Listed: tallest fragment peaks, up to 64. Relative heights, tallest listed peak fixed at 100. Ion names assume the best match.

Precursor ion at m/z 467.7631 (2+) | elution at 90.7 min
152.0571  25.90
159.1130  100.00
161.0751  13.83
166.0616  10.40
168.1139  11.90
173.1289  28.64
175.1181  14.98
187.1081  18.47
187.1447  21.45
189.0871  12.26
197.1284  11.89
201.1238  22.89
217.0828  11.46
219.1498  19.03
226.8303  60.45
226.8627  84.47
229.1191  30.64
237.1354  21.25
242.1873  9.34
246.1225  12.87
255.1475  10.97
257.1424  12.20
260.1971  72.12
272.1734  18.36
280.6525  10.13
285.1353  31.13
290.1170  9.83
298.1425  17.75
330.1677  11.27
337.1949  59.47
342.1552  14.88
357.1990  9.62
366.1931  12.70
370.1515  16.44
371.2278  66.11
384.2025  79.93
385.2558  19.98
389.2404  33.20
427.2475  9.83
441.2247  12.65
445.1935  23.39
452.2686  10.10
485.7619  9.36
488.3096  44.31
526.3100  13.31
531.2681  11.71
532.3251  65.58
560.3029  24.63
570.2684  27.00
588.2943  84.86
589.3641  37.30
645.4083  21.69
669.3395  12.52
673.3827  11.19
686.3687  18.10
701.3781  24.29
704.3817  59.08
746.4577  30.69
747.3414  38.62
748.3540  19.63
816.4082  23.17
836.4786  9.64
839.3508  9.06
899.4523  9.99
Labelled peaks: 175.1181 (y1 +R) | 272.1734 (y2 +P) | 385.2558 (y3 +L) | 532.3251 (y4 +F) | 645.4083 (y5 +L) | 746.4577 (y6 +T) | 290.1170 (b3 +GMT) | 255.1475 (y2-NH3) | 161.0751 (a2)
Proposed peptide: GMTLFLPR 90%
Modified residues: none; Elemental formula: C43H71N11O10S; Calculated monoisotopic mass: 933.5106 Da; Backbone bonds with an ion: 6 of 7; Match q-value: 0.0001; Source protein: Lipopolysaccharide 1,2-glucosyltransferase (waaJ, P27129); Position in protein: 225-232; Organism: Escherichia coli; Measured neutral mass: 933.512 Da; Residues the ladder does not order: G1-M2

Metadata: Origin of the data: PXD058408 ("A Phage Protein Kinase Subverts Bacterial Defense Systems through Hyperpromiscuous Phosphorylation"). The origin of the sample is Escherichia coli. Proteolysis: trypsin. Method used for fragmentation: HCD.